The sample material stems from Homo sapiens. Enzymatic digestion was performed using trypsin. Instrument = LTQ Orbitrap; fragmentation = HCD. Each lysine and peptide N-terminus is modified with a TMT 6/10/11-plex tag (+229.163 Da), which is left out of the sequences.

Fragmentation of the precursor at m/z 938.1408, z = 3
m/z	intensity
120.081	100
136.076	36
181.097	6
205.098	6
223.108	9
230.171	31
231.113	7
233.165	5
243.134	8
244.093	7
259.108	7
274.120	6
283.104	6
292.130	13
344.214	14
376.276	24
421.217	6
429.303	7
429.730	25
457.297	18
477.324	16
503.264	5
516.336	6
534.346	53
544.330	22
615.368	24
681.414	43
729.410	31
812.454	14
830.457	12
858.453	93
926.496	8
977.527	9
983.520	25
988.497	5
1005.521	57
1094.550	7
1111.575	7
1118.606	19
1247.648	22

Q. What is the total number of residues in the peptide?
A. 21 residues long.

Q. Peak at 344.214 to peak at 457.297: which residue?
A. The difference is 113.083, which corresponds to leucine or isoleucine (L/I), residue mass 113.084.

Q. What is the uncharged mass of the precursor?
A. It comes to 2811.401 Da, via (m/z − 1.00728) × 3.

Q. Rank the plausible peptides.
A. NISANEFLEFGSYQGNMFGTK
Match confidence: 99%
Lower-ranked matches: -

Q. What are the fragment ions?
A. [(120.081, "immonium F"), (136.076, "immonium Y"), (205.098, "int(FG)"), (230.171, "intact tag"), (243.134, "int(LE)"), (244.093, "int(NE)"), (292.130, "int(YQ)"), (344.214, "b1"), (376.276, "y1"), (429.303, "a2"), (457.297, "b2"), (477.324, "y2"), (516.336, "a3"), (534.346, "y3"), (544.330, "b3"), (615.368, "b4"), (681.414, "y4"), (729.410, "b5"), (812.454, "y5"), (830.457, "a6"), (858.453, "b6"), (926.496, "y6"), (977.527, "a7"), (983.520, "y7"), (988.497, "b7-NH3"), (1005.521, "b7"), (1094.550, "y8-NH3"), (1111.575, "y8"), (1118.606, "b8"), (1247.648, "b9")]

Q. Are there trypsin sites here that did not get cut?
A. No missed cleavages.

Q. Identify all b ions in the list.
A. b1, b2, b3, b4, b5, b6, b7, b8 and b9.

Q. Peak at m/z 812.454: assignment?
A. For m/z 812.454, the assignment is y5: the last 5 residues (MFGTK), charge 1+.

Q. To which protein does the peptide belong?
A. 55 kDa erythrocyte membrane protein (MPP1, Q00013), residues 342 to 362.